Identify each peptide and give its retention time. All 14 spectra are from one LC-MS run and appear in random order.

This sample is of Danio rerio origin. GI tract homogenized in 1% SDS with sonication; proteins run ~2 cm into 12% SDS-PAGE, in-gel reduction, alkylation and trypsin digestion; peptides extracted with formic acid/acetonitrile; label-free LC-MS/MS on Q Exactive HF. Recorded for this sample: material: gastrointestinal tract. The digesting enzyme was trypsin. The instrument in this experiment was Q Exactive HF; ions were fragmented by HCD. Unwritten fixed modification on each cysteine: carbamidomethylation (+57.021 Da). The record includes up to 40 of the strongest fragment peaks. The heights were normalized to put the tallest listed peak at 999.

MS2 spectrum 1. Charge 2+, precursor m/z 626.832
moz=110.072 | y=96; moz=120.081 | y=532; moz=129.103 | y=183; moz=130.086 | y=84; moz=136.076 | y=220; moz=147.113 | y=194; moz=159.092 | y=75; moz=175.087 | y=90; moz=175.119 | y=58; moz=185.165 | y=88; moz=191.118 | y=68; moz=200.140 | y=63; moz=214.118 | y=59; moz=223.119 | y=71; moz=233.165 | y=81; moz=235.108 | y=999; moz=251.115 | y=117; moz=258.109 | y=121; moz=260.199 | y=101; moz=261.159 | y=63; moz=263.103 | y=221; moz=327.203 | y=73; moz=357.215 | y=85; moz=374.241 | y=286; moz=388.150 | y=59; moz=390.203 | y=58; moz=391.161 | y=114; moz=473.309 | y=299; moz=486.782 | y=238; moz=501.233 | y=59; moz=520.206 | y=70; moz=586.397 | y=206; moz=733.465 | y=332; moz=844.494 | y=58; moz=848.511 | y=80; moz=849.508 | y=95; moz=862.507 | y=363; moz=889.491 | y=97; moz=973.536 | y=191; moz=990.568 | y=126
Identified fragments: 147.113 y1 +K | 260.199 y2 +I | 374.241 y3 +N | 473.309 y4 +V | 586.397 y5 +L | 733.465 y6 +F | 862.507 y7 +E | 990.568 y8 +Q | 263.103 b2 +DF | 391.161 b3 +Q | 520.206 b4 +E | 129.103 y1-H2O | 130.086 y1-NH3 | 357.215 y3-NH3 | 844.494 y7-H2O | 973.536 y8-NH3 | 486.782 y8-H2O²⁺ | 235.108 a2 | 214.118 internal VN | 233.165 internal FL-CO | 258.109 internal QE | 261.159 internal FL | 327.203 internal LVN | 390.203 internal EFL | 120.081 immonium F
Ranking:
1) DFQEFLVNIK: 0.99
Recorded at 72.1 min

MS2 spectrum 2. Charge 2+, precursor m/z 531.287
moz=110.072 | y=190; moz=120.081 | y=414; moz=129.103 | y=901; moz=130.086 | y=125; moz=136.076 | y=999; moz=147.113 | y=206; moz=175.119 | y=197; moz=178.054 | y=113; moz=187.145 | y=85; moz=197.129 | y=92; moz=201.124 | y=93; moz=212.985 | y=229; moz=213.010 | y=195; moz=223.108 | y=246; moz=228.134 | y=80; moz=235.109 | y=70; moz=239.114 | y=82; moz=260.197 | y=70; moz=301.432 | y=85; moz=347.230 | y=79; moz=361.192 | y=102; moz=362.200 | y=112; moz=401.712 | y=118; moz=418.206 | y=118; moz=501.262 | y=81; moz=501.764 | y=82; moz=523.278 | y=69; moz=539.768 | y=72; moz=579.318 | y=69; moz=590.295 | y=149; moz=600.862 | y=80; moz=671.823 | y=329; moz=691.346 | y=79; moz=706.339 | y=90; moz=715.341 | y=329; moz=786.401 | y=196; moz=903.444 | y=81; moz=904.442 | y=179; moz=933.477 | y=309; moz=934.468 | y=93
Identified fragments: 147.113 y1 +K | 260.197 y2 +L | 347.230 y3 +S | 786.401 y6 +YEF | 933.477 y7 +F | 715.341 b5 | 129.103 y1-H2O | 130.086 y1-NH3 | 120.081 immonium F | 136.076 immonium Y
Ranking:
1) KFYEFSLK: 0.99
Recorded at 42.8 min

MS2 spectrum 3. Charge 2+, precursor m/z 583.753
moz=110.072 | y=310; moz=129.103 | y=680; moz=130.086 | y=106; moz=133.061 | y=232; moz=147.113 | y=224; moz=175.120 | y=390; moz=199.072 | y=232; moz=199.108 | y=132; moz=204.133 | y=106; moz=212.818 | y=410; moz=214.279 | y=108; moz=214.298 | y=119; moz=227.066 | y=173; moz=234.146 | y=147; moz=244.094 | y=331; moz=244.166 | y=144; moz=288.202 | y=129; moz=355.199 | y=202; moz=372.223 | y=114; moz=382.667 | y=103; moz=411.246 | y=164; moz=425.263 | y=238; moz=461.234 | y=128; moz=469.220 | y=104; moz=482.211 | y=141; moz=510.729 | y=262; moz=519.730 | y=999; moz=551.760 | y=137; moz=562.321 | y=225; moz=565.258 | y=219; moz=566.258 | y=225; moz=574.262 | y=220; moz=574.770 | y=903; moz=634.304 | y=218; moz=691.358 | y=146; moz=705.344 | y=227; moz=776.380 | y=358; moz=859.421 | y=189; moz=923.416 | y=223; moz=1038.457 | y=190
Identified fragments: 147.113 y1 +K | 634.304 y5 | 705.344 y6 +A | 776.380 y7 +A | 923.416 y8 +M[+15.9949] | 244.094 b2 +DQ | 129.103 y1-H2O | 130.086 y1-NH3 | 859.421 y8-CH4SO | 227.066 b2-NH3 | 551.760 prec-CH4SO²⁺
Ranking:
1) DQM[+15.9949]AATEQEK: 0.99
Recorded at 6.5 min

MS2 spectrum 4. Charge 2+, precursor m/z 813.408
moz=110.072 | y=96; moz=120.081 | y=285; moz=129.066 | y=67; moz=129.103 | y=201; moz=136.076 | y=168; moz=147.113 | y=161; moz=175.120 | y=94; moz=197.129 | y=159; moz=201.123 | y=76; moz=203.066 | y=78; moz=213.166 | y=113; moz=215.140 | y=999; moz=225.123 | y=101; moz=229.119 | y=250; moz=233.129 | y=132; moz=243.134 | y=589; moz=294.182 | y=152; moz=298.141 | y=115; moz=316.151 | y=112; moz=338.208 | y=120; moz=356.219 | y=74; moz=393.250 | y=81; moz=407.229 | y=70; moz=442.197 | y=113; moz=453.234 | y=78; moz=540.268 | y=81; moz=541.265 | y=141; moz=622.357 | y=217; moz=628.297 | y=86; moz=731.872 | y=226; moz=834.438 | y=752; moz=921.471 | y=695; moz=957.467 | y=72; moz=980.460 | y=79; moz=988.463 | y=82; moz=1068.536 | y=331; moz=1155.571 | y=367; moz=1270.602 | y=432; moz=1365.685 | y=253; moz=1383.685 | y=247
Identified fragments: 147.113 y1 +K | 294.182 y2 +F | 393.250 y3 +V | 622.357 y5 +TQ | 834.438 y7 +PD | 921.471 y8 +S | 1068.536 y9 +F | 1155.571 y10 +S | 1270.602 y11 +D | 1383.685 y12 +L | 243.134 b2 +EI | 356.219 b3 +L | 129.103 y1-H2O | 225.123 b2-H2O | 338.208 b3-H2O | 453.234 b4-H2O | 540.268 b5-H2O | 215.140 a2 | 201.123 internal LD-CO | 203.066 internal DS | 229.119 internal LD | 298.141 internal LDS-H2O | 316.151 internal LDS | 442.197 internal PDTQ | 541.265 internal PDTQV | 120.081 immonium F
Ranking:
1) EILDSFSPDTQVFK: 0.99
Recorded at 70.2 min

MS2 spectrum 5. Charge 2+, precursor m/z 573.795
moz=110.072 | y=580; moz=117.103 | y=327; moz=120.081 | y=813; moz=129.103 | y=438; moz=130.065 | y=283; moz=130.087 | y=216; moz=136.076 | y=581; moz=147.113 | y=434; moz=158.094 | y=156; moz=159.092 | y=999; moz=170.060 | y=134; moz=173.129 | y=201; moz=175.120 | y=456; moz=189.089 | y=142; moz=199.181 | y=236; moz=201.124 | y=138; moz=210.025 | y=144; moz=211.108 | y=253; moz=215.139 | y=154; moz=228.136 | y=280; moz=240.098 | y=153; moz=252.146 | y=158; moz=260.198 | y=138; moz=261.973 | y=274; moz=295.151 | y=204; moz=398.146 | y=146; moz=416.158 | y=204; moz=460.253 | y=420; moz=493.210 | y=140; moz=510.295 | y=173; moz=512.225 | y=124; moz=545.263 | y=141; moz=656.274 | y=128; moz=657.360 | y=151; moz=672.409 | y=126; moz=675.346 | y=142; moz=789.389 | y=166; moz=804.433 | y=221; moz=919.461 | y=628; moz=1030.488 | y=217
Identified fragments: 147.113 y1 +K | 510.295 y4 +TYV | 657.360 y5 +F | 804.433 y6 +F | 919.461 y7 +D | 228.136 b2 +VQ | 129.103 y1-H2O | 130.087 y1-NH3 | 1030.488 y8-NH3 | 211.108 b2-NH3 | 120.081 immonium F | 136.076 immonium Y
Ranking:
1) VQDFFTYVK: 0.99
Recorded at 60.9 min

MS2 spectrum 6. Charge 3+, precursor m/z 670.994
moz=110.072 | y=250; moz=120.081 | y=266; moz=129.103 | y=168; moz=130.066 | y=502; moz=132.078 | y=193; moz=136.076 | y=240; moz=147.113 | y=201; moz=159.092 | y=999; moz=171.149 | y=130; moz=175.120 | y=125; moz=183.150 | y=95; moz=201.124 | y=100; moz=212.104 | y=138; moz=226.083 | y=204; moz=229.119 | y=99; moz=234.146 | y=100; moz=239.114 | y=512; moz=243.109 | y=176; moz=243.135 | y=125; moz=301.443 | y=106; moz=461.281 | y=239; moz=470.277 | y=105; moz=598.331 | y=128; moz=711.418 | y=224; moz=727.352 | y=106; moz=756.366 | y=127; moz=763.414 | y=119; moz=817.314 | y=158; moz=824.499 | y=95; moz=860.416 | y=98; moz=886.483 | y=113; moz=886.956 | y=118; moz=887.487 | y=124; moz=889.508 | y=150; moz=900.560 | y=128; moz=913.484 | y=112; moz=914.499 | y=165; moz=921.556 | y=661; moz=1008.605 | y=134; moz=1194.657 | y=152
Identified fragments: 147.113 y1 +K | 234.146 y2 +S | 470.277 y4 +HV | 598.331 y5 +Q | 711.418 y6 +L | 824.499 y7 +I | 921.556 y8 +P | 461.281 y8²⁺ | 1194.657 y10 +WS | 243.109 b2 +NQ | 817.314 b7 | 129.103 y1-H2O | 226.083 b2-NH3 | 201.124 internal LD-CO | 229.119 internal LD | 110.072 immonium H | 159.092 immonium W
Ranking:
1) NQEGCLDWSPILQHVSK: 0.99
Recorded at 66.6 min

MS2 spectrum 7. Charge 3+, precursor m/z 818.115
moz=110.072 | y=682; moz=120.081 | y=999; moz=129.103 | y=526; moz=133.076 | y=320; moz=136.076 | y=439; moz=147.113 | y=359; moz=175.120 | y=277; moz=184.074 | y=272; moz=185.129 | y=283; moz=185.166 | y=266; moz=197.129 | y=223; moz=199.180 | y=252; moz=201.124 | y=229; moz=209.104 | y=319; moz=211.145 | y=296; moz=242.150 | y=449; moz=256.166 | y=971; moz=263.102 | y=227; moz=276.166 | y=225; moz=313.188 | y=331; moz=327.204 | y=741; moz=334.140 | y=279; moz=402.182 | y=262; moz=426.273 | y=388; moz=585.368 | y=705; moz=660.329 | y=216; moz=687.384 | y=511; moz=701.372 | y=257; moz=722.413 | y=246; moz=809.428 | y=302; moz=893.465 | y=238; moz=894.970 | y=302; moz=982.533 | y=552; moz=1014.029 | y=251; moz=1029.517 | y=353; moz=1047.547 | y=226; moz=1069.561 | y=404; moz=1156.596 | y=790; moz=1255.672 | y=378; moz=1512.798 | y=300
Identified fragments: 147.113 y1 +K | 585.368 y5 | 722.413 y6 +H | 982.533 y8 +PY | 1069.561 y9 +S | 1156.596 y10 +S | 1255.672 y11 +V | 1512.798 y14 +SGL | 893.465 y16²⁺ +CL | 1014.029 y18²⁺ +LQ | 256.166 b3 +AAI | 327.204 b4 +A | 426.273 b5 +V | 129.103 y1-H2O | 809.428 b8-H2O | 185.129 internal AI | 201.124 internal LS | 211.145 internal PL | 242.150 internal LQ | 402.182 internal LQC | 110.072 immonium H | 136.076 immonium Y
Ranking:
1) AAIAVLQCLSGLVSSPYHPLVEK: 0.99
Recorded at 74.9 min

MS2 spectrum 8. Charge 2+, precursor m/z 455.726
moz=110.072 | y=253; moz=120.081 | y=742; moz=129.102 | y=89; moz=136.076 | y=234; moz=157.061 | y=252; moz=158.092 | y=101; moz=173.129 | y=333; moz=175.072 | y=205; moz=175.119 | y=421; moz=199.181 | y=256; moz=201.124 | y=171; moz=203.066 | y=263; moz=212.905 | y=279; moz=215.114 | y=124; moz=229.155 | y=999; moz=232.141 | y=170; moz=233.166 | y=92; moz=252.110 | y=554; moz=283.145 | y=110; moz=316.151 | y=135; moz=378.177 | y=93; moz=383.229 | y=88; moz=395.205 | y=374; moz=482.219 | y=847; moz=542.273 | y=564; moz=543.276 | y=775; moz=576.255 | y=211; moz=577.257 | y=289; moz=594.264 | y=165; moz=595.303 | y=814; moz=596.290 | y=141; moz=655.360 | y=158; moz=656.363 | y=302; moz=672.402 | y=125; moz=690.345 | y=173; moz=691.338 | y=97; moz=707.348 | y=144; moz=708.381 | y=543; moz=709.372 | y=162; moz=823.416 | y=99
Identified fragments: 175.119 y1 +R | 482.219 y3 +CF | 595.303 y4 +I | 708.381 y5 +L | 823.416 y6 +D | 203.066 b2 +SD | 316.151 b3 +L | 158.092 y1-NH3 | 175.072 a2 | 120.081 immonium F
Ranking:
1) SDLICFR: 0.99
Another precursor seems to contribute: HNPTGSLLFYGR, 3+, precursor 454.57. Ions: 232.141 y2 | 252.110 b2 | 395.205 y3 | 542.273 y4 | 594.264 b6 | 655.360 y5 | 707.348 b7
Recorded at 41.3 min

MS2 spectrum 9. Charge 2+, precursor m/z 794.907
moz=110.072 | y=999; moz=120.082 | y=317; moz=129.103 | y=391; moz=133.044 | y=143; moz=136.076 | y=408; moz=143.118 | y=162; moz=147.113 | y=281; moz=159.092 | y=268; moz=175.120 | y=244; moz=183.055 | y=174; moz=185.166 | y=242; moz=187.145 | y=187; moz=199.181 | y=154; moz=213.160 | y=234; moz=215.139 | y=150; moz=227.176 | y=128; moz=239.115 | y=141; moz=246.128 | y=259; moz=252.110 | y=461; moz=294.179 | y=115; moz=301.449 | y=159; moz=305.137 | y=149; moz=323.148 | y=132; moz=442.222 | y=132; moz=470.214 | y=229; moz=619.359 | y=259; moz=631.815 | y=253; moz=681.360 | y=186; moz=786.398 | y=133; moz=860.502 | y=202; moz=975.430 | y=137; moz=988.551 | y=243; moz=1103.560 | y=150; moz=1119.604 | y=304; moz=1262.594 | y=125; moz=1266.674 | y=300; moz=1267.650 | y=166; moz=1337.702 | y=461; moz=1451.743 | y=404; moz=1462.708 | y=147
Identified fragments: 175.120 y1 +R | 619.359 y5 | 860.502 y7 +QL | 988.551 y8 +Q | 1119.604 y9 +M | 1266.674 y10 +F | 1337.702 y11 +A | 1451.743 y12 +N | 252.110 b2 +HN | 323.148 b3 +A | 470.214 b4 +F | 1267.650 b11 | 305.137 b3-H2O | 442.222 a4 | 786.398 prec-NH3²⁺ | 110.072 immonium H | 120.082 immonium F
Ranking:
1) HNAFMQQLPLSFR: 0.99
Recorded at 67.7 min

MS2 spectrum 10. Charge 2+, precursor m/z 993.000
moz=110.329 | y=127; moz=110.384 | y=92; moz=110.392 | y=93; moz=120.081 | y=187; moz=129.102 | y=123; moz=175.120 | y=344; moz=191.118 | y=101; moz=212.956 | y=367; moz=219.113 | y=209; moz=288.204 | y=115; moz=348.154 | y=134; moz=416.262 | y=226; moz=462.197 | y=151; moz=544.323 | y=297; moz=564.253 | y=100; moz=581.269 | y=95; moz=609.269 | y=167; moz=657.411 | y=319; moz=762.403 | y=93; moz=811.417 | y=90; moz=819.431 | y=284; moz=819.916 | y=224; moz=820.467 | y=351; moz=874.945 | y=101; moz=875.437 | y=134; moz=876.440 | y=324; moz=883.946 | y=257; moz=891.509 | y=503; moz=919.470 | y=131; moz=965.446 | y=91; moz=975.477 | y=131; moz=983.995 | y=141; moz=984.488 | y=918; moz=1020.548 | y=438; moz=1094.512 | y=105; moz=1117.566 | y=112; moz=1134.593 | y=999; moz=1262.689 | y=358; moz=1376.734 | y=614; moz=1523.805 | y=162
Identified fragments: 175.120 y1 +R | 288.204 y2 +L | 416.262 y3 +Q | 544.323 y4 +Q | 657.411 y5 +L | 820.467 y6 +Y | 891.509 y7 +A | 1020.548 y8 +E | 1134.593 y9 +N | 1262.689 y10 +K | 1376.734 y11 +N | 1523.805 y12 +F | 762.403 y12²⁺ | 819.431 y13²⁺ +N | 883.946 y14²⁺ +E | 919.470 y15²⁺ +A | 219.113 b2 +FA | 348.154 b3 +E | 462.197 b4 +N | 609.269 b5 +F | 965.446 b8 +NKN | 1117.566 y9-NH3 | 874.945 y14-H2O²⁺ | 875.437 y14-NH3²⁺ | 191.118 a2 | 983.995 prec-H2O²⁺ | 984.488 prec-NH3²⁺ | 120.081 immonium F
Ranking:
1) FAENFNKNEAYLQQLR: 0.99
Recorded at 55.9 min

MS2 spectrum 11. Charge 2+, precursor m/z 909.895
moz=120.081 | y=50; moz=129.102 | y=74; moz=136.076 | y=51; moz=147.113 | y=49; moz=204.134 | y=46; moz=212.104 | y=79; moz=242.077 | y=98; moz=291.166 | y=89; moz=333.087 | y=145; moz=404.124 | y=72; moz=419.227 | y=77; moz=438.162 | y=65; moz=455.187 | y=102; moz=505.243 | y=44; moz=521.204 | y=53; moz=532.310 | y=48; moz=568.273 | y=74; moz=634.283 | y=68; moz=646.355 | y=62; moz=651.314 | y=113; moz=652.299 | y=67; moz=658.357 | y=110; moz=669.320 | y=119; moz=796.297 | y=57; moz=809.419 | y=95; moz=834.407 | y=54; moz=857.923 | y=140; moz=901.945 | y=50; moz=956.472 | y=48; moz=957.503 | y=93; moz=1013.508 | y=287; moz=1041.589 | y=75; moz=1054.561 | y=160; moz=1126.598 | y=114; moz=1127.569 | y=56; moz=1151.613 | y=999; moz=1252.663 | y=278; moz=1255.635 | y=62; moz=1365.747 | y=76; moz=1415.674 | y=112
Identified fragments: 147.113 y1 +K | 204.134 y2 +G | 291.166 y3 +S | 419.227 y4 +Q | 532.310 y5 +L | 646.355 y6 +N | 809.419 y7 +Y | 1013.508 y9 +GF | 1126.598 y10 +L | 1255.635 y11 +E | 1415.674 y12 +C | 333.087 b3 +DCG | 404.124 b4 +A | 129.102 y1-H2O | 120.081 immonium F | 136.076 immonium Y
Ranking:
1) DCGACELGFYNLQSGK: 0.99
Recorded at 60.4 min

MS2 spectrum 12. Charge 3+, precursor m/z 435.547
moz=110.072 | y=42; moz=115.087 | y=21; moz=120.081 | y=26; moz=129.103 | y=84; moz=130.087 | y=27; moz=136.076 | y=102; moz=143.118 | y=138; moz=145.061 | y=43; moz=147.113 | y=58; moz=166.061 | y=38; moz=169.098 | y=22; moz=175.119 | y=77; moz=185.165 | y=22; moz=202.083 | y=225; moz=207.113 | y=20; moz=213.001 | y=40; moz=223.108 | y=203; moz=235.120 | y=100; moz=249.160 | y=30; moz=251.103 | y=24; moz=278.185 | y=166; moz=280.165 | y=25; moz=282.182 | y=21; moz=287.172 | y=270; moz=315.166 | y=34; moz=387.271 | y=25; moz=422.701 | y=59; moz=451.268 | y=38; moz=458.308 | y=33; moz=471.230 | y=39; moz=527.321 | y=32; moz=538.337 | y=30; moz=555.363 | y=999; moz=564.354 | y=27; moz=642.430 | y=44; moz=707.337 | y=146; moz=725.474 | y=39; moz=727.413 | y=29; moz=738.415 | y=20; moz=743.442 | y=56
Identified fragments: 147.113 y1 +K | 707.337 y6 | 422.701 y7²⁺ +H | 471.230 y8²⁺ +P | 251.103 b2 +SY | 129.103 y1-H2O | 130.087 y1-NH3 | 223.108 a2 | 110.072 immonium H | 120.081 immonium F | 136.076 immonium Y
Ranking:
1) SYIPHPDFNSK: 0.99
Recorded at 31.2 min

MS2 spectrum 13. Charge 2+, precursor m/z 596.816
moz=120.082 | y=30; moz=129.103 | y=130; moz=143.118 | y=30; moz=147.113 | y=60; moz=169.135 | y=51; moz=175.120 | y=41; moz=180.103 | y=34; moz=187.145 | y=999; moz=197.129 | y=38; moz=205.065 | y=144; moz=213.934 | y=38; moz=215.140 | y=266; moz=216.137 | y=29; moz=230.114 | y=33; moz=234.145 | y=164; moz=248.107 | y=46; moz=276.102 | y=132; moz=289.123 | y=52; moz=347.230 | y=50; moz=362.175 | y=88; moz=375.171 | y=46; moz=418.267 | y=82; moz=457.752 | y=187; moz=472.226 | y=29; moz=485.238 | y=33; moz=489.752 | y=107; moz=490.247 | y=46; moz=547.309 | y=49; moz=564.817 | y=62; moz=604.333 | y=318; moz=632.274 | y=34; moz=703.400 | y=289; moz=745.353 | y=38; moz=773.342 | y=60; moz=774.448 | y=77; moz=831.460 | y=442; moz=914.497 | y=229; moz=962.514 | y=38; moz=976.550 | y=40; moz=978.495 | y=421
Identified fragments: 147.113 y1 +K | 234.145 y2 +S | 347.230 y3 +I | 418.267 y4 +A | 547.309 y5 +E | 604.333 y6 +G | 703.400 y7 +V | 831.460 y9 +GA | 978.495 y10 +M[+15.9949] | 489.752 y10²⁺ | 215.140 b2 +TI | 362.175 b3 +M[+15.9949] | 129.103 y1-H2O | 216.137 y2-H2O | 914.497 y10-CH4SO | 457.752 y10-CH4SO²⁺ | 197.129 b2-H2O | 472.226 b5-H2O | 187.145 a2 | 564.817 prec-CH4SO²⁺ | 205.065 internal M[+15.9949]G | 276.102 internal M[+15.9949]GA | 375.171 internal M[+15.9949]GAV
Ranking:
1) TIM[+15.9949]GAVGEAISK: 0.99
Recorded at 30.4 min

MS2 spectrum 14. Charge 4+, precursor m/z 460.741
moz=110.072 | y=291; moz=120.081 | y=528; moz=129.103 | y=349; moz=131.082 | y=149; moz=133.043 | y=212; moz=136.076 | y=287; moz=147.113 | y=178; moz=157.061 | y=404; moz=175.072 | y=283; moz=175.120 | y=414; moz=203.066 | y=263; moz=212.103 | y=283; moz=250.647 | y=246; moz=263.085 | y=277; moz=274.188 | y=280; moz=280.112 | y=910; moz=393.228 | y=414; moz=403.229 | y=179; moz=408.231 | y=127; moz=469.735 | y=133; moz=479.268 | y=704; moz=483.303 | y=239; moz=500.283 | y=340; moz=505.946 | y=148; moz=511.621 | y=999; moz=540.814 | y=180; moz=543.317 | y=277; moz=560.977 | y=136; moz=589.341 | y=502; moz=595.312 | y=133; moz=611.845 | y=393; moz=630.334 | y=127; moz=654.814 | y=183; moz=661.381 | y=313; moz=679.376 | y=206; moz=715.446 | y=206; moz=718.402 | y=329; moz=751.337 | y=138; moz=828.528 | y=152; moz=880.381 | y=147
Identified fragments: 175.120 y1 +R | 274.188 y2 +V | 403.229 y3 +E | 479.268 y8²⁺ | 543.317 y9²⁺ +K | 611.845 y10²⁺ +H | 408.231 y10³⁺ | 661.381 y11²⁺ +V | 718.402 y12²⁺ +N | 511.621 y13³⁺ +P | 133.043 a1 | 280.112 a2 | 212.103 internal PN | 110.072 immonium H | 120.081 immonium F
Ranking:
1) CFPNVHKPRPFGEVR: 0.99
Recorded at 27.3 min